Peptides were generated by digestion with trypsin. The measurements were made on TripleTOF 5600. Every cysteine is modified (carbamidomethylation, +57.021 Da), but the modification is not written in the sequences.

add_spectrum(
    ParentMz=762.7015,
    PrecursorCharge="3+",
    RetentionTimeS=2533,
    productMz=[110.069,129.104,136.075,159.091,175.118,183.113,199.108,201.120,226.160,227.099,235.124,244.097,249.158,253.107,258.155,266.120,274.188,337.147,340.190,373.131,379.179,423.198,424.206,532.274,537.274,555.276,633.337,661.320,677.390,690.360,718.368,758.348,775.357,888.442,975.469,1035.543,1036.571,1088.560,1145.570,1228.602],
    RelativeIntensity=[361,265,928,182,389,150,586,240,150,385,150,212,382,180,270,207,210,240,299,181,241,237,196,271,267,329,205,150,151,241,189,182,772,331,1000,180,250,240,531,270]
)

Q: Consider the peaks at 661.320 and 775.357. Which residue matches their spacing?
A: The step is 114.037; asparagine (N) has residue mass 114.043 and matches it.

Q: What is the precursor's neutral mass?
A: The m/z less the proton mass (1.00728), all multiplied by 3, is 2285.083 Da.

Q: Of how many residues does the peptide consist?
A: It has 19 residues.

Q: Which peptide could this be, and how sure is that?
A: LYPELSQYM(ox)GLSLNEEEVR, probability 0.99

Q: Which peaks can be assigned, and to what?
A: immonium Y = 136.075 | y1 = 175.118 | a2 = 249.158 | y2 = 274.188 | y6-H2O++ = 379.179 | y4 = 532.274 | int. PELSQ = 555.276 | y5 = 661.320 | y6 = 775.357 | y7 = 888.442 | y8 = 975.469 | y9 = 1088.560 | y10 = 1145.570

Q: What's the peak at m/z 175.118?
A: Peak m/z 175.118 -> y1: the last residue (R), charge 1+.

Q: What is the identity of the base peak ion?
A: Peak at m/z 975.469, assigned y8: the last 8 residues (SLNEEEVR), charge 1+.

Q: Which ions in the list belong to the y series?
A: y1, y2, y4, y5, y6, y7, y8, y9 and y10.

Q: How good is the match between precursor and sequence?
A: Theoretical m/z 762.7035; mass error -2.6 ppm.